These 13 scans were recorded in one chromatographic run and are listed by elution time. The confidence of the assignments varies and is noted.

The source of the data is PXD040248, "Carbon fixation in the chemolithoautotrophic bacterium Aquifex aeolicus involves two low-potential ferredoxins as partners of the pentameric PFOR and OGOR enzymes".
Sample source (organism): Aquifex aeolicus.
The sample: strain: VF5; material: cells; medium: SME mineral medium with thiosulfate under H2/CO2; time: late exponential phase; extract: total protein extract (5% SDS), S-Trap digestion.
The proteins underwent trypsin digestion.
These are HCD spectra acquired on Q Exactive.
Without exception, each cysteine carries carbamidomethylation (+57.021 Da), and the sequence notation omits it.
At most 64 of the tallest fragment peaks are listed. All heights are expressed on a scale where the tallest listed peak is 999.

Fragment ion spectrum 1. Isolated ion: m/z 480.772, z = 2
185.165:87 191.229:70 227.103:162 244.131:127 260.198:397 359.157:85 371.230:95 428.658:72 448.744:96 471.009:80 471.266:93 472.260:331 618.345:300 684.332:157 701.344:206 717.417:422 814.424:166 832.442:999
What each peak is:
* 227.103 = b2-NH3+
* 244.131 = b2+
* 260.198 = y2+
* 359.157 = int. TQE
* 371.230 = y3-H2O+
* 472.260 = precursor-NH3++
* 618.345 = y5+
* 684.332 = b6-NH3+
* 701.344 = b6+
* 717.417 = y6+
* 814.424 = b7+
* 832.442 = y7+
Match: KDVTQELK, probability 0.99
Modified residues: none
Neutral mass: 959.529 Da

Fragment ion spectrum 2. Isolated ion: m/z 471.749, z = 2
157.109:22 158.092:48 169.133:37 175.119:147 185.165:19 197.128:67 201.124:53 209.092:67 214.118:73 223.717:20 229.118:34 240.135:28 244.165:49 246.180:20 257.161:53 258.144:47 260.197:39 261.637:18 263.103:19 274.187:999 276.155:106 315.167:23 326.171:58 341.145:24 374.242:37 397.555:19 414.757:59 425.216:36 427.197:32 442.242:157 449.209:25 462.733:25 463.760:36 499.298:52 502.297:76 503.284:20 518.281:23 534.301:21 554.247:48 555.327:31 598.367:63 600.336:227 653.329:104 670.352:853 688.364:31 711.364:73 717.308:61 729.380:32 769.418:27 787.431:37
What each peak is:
* 214.118 = b3+
* 260.197 = y2+
* 374.242 = y3+
* 503.284 = y4+
* 600.336 = y5+
* 711.364 = y6-H2O+
* 729.380 = y6+
Match: GGVEPENLK, probability 0.90
Modified residues: none
Neutral mass: 941.483 Da
Further peaks fit a co-eluting peptide: RVADIDVR, charge 2, m/z 472.27; its peaks: y1+ 175.119, y2+ 274.187, b4+ 442.242, y4+ 502.297, b5+ 555.327, b6+ 670.352, y6+ 688.364, b7+ 769.418, y7+ 787.431

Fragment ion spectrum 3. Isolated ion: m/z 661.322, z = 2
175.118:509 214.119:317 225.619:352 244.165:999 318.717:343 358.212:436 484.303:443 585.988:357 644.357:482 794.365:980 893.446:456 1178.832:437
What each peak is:
* 214.119 = b2+
* 244.165 = y2+
* 358.212 = y3+
* 794.365 = y7+
* 893.446 = y8+
Match: VNNTVYDTGNPK, probability 0.90
Modified residues: none
Neutral mass: 1320.629 Da

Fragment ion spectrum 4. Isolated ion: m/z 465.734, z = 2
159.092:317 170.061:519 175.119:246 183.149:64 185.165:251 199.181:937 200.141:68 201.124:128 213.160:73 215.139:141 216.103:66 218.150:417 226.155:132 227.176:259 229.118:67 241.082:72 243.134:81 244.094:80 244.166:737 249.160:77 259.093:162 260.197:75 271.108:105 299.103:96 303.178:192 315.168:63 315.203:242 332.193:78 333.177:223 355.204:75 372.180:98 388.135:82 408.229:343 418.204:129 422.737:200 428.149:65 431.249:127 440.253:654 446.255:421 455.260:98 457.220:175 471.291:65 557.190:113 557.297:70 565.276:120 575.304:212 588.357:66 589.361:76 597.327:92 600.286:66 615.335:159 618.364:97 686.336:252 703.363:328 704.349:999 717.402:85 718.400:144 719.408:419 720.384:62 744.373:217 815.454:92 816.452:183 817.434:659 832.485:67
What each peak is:
* 159.092 = immonium W
* 226.155 = y2-H2O+
* 244.166 = y2+
* 457.220 = precursor-NH3++
* 597.327 = y5-H2O+
* 615.335 = y5+
* 744.373 = y6+
Match: WEEEIPK, probability 0.90
Modified residues: none
Neutral mass: 929.453 Da

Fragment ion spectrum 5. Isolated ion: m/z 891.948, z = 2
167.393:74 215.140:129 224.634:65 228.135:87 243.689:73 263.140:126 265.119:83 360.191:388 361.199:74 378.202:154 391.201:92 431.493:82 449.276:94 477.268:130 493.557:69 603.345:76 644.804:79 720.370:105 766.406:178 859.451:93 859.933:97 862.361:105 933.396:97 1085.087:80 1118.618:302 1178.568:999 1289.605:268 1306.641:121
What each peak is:
* 215.140 = b2+
* 228.135 = int. VQ
* 263.140 = int. YV
* 265.119 = int. TY
* 360.191 = b3-H2O+
* 378.202 = b3+
* 449.276 = a4+
* 477.268 = b4+
* 603.345 = y7+
* 644.804 = y13-H2O++
* 766.406 = y8+
* 1178.568 = y12+
* 1289.605 = y13-NH3+
* 1306.641 = y13+
Match: ITYVQPEADYGTAGAVK, probability 0.90
Modified residues: none
Neutral mass: 1781.881 Da

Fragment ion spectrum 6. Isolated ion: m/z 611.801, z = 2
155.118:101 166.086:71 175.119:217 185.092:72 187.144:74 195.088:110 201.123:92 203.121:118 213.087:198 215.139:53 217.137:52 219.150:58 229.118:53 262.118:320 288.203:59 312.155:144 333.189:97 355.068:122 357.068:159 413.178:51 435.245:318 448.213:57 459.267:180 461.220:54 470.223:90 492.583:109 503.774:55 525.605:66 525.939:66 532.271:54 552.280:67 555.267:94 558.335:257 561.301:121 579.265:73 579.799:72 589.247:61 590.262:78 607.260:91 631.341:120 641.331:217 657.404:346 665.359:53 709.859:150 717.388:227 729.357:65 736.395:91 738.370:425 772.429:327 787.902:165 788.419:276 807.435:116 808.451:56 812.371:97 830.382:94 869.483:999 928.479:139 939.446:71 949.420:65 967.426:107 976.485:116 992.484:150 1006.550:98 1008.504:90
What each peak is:
* 175.119 = y1+
* 203.121 = a2+
* 333.189 = y3+
* 448.213 = y4+
* 561.301 = y5+
* 579.799 = precursor-CH4SO++
* 717.388 = y7+
* 788.419 = y8+
* 928.479 = y10-CH4SO+
* 992.484 = y10+
Match: VMGM(+15.99)AGVLDSAR, probability 0.80; VM(+15.99)GMAGVLDSAR, probability 0.05
Positional isomers that this scan does not fully resolve.
Neutral mass: 1221.587 Da

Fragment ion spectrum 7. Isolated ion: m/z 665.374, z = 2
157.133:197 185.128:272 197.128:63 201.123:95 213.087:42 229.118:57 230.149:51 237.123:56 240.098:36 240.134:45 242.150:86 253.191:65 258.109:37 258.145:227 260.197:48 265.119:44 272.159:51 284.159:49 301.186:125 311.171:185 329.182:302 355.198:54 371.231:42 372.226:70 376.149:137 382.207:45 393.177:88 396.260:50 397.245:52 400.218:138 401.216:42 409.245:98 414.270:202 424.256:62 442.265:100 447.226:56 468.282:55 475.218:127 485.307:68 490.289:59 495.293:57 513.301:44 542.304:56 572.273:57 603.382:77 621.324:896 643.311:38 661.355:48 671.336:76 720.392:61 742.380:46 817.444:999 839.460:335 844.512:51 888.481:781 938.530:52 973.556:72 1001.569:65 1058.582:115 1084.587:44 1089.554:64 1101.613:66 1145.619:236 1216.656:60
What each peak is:
* 157.133 = a2+
* 185.128 = b2+
* 197.128 = int. PV
* 213.087 = int. PD
* 240.134 = int. SGI-H2O
* 242.150 = int. GIA
* 258.145 = int. SGI
* 272.159 = b3+
* 301.186 = a4+
* 311.171 = b4-H2O+
* 329.182 = b4+
* 376.149 = int. PDY
* 400.218 = y7-H2O++
* 409.245 = y3+
* 414.270 = a5+
* 424.256 = b5-H2O+
* 442.265 = b5+
* 475.218 = int. VPDY
* 485.307 = a6+
* 495.293 = b6-H2O+
* 513.301 = b6+
* 572.273 = int. PVPDY
* 621.324 = y5+
* 671.336 = int. PVPDYV
* 720.392 = y6+
* 817.444 = y7+
* 888.481 = y8+
* 1001.569 = y9+
* 1058.582 = y10+
* 1145.619 = y11+
* 1216.656 = y12+
Match: LASGIAPVPDYVK, probability 0.99
Modified residues: none
Neutral mass: 1328.733 Da

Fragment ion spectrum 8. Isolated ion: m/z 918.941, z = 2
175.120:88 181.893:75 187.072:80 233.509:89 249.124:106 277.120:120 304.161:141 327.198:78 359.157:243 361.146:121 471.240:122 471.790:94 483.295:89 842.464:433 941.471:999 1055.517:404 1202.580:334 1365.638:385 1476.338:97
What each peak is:
* 175.120 = y1+
* 187.072 = int. GE
* 304.161 = y2+
* 359.157 = b4+
* 471.240 = y8++
* 941.471 = y8+
* 1055.517 = y9+
* 1202.580 = y10+
* 1365.638 = y11+
Match: ATGEIYFNPPTNLDER, probability 0.90
Modified residues: none
Neutral mass: 1835.867 Da

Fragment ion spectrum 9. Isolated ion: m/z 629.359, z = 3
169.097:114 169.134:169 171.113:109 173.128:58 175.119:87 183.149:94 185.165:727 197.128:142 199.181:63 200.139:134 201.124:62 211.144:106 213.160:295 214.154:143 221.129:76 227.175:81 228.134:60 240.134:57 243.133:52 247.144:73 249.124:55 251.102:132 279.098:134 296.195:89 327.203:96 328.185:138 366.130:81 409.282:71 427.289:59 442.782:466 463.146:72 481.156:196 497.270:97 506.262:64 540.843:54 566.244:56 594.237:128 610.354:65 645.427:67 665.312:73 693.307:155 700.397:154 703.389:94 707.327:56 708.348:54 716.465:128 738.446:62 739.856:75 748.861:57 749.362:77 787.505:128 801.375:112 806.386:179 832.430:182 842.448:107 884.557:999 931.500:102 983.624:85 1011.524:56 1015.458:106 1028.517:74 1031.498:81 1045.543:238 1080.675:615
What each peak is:
* 169.097 = int. PA
* 169.134 = int. PV-CO
* 171.113 = int. GI
* 183.149 = int. LP-CO
* 185.165 = a2+
* 197.128 = int. PV
* 199.181 = int. II-CO
* 211.144 = int. LP
* 213.160 = b2+
* 227.175 = int. II
* 240.134 = int. PAA
* 251.102 = int. YS
* 279.098 = int. DY
* 328.185 = b3+
* 366.130 = int. DYS
* 442.782 = y9++
* 481.156 = int. DYSD
* 497.270 = int. PAASGI
* 540.843 = y11++
* 645.427 = y6+
* 665.312 = a6+
* 693.307 = b6+
* 716.465 = y7+
* 787.505 = y8+
* 806.386 = b7+
* 884.557 = y9+
* 983.624 = y10+
* 1080.675 = y11+
Match: IVDYSDLPVPAASGIIKK, probability 0.99
Modified residues: none
Neutral mass: 1885.055 Da

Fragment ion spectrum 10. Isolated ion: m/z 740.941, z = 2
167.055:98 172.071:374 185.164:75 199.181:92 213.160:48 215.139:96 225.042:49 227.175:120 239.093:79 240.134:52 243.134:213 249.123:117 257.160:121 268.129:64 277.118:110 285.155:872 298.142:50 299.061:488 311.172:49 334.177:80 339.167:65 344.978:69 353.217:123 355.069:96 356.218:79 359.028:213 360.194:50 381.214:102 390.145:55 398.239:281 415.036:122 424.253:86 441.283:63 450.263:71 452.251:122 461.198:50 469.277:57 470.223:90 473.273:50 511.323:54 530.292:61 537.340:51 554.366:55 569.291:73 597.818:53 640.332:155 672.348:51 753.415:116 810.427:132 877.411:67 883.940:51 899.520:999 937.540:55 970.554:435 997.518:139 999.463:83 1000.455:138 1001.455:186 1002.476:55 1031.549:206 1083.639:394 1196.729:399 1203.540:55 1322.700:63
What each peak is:
* 172.071 = b2+
* 199.181 = int. IL-CO
* 227.175 = int. IL
* 240.134 = int. APA
* 257.160 = a3+
* 268.129 = b3-NH3+
* 285.155 = b3+
* 353.217 = int. LAPA
* 381.214 = b4-NH3+
* 398.239 = b4+
* 450.263 = y9++
* 470.223 = int. PATAE
* 511.323 = b5+
* 569.291 = int. PATAEV
* 899.520 = y9+
* 970.554 = y10+
* 1083.639 = y11+
* 1196.729 = y12+
Match: NGILLAPATAEVALK, probability 0.90
Modified residues: none
Neutral mass: 1479.867 Da

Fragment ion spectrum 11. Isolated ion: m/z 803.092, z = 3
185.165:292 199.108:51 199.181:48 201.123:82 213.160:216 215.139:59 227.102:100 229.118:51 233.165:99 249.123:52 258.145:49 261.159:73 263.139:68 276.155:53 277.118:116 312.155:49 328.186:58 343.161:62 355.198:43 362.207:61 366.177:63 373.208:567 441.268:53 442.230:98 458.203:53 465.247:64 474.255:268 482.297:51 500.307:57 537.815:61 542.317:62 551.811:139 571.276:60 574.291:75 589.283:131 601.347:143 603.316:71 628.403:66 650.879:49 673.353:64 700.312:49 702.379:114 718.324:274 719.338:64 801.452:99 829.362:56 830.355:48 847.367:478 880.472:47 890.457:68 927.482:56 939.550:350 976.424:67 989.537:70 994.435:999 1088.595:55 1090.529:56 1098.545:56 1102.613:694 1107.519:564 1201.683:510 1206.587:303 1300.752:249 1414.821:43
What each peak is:
* 185.165 = a2+
* 199.108 = int. TP
* 201.123 = int. LS
* 213.160 = b2+
* 227.102 = int. PE
* 229.118 = y4-NH3++
* 233.165 = int. IF-CO
* 249.123 = int. FE-CO
* 258.145 = y2-H2O+
* 261.159 = int. IF
* 263.139 = int. YV
* 276.155 = y2+
* 277.118 = int. FE
* 312.155 = int. PVD
* 355.198 = y3-H2O+
* 362.207 = int. YVV
* 373.208 = y3+
* 474.255 = y4+
* 482.297 = b5-H2O+
* 500.307 = b5+
* 551.811 = b10++
* 571.276 = y5-H2O+
* 589.283 = y5+
* 601.347 = b11++
* 628.403 = b6+
* 650.879 = b12++
* 673.353 = int. PVDYVV
* 700.312 = y6-H2O+
* 718.324 = y6+
* 829.362 = y7-H2O+
* 847.367 = y7+
* 939.550 = b9+
* 976.424 = y8-H2O+
* 994.435 = y8+
* 1102.613 = b10+
* 1107.519 = y9+
* 1201.683 = b11+
* 1206.587 = y10+
* 1300.752 = b12+
Match: VLSSLKPVDYVVIFEEDTPEK, probability 0.99
Modified residues: none
Neutral mass: 2406.254 Da

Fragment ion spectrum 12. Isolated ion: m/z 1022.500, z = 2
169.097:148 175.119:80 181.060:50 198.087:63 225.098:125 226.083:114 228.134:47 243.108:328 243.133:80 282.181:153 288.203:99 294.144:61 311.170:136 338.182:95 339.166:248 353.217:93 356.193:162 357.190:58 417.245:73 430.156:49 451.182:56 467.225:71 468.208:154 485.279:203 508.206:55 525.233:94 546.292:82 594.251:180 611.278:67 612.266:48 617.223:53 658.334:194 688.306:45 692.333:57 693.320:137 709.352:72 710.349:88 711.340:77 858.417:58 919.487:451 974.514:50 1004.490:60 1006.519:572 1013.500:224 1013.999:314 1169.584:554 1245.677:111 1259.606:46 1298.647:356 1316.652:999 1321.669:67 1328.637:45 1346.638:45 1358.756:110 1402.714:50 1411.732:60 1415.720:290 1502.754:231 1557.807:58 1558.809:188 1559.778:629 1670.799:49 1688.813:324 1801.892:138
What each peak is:
* 175.119 = y1+
* 225.098 = b2-H2O+
* 226.083 = b2-NH3+
* 228.134 = int. NL
* 243.108 = b2+
* 243.133 = int. LE
* 288.203 = y2+
* 338.182 = b3-H2O+
* 339.166 = b3-NH3+
* 356.193 = b3+
* 417.245 = y3+
* 467.225 = b4-H2O+
* 468.208 = b4-NH3+
* 525.233 = b5-NH3+
* 546.292 = y4+
* 611.278 = b6-H2O+
* 612.266 = b6-NH3+
* 709.352 = y5+
* 710.349 = b7-H2O+
* 919.487 = y7+
* 1006.519 = y8+
* 1013.500 = precursor-H2O++
* 1013.999 = precursor-NH3++
* 1169.584 = y9+
* 1298.647 = y10-H2O+
* 1316.652 = y10+
* 1415.720 = y11+
* 1502.754 = y12+
* 1559.778 = y13+
* 1670.799 = y14-H2O+
* 1688.813 = y14+
* 1801.892 = y15+
Match: QNLEGSVFYSPLYEELR, probability 0.99
Modified residues: none
Neutral mass: 2042.985 Da

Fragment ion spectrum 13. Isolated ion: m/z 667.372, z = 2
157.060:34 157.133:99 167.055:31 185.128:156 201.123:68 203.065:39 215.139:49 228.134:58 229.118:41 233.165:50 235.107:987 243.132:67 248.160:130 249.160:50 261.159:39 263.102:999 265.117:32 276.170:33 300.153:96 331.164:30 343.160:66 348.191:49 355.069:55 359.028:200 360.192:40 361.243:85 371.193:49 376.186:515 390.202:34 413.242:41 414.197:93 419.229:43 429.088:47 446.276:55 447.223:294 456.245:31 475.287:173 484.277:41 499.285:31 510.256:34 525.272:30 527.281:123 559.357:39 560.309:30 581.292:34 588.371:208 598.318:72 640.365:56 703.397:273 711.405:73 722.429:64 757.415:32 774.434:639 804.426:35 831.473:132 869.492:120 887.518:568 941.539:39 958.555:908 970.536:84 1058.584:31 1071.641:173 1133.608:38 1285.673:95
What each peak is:
* 157.133 = int. IA-CO
* 185.128 = int. IA
* 201.123 = int. DL-CO
* 215.139 = int. IT
* 228.134 = int. LN
* 229.118 = int. DL
* 233.165 = int. FI-CO
* 235.107 = a2+
* 248.160 = y2+
* 261.159 = int. FI
* 263.102 = b2+
* 300.153 = int. LAD
* 343.160 = int. DLN
* 348.191 = a3+
* 361.243 = y3+
* 371.193 = int. ALAD
* 376.186 = b3+
* 413.242 = int. LADL
* 414.197 = int. ADLN
* 419.229 = a4+
* 447.223 = b4+
* 456.245 = int. DLNI
* 475.287 = y4+
* 560.309 = b5+
* 588.371 = y5+
* 703.397 = y6+
* 757.415 = y7-NH3+
* 774.434 = y7+
* 887.518 = y8+
* 958.555 = y9+
* 1071.641 = y10+
Match: DFIALADLNITK, probability 0.99
Modified residues: none
Neutral mass: 1332.729 Da
Further peaks fit a co-eluting peptide: SDYTFYLWIK, charge 2, m/z 668.33; its peaks: b2+ 203.065, y3+ 446.276, y4+ 559.357, y6+ 869.492, y7+ 970.536, y8+ 1133.608